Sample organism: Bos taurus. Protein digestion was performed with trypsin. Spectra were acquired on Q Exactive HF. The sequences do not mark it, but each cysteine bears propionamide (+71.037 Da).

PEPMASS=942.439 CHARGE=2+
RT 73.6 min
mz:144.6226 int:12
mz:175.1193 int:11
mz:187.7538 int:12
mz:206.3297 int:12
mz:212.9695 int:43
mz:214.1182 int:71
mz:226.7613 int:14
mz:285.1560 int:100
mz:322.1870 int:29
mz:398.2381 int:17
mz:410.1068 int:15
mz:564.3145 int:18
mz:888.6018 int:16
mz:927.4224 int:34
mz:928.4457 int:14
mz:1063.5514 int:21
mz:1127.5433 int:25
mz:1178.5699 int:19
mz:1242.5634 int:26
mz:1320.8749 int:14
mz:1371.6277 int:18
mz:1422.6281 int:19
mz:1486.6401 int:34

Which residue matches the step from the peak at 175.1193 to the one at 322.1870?
Here the gap is 147.0677, a match for phenylalanine (F) with its residue mass of 147.0684.

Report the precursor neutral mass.
1882.863 Da [(m/z − 1.00728) × 2].

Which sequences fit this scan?
* VNALDEDSLTM(+15.99)DLEFR [99%]

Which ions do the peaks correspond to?
y1 175.1193, b2 214.1182, b3 285.1560, y2 322.1870, b4 398.2381, y4 564.3145, y7 927.4224, y9 1127.5433, y10-CH4SO 1178.5699, y10 1242.5634, y11 1371.6277, y12 1486.6401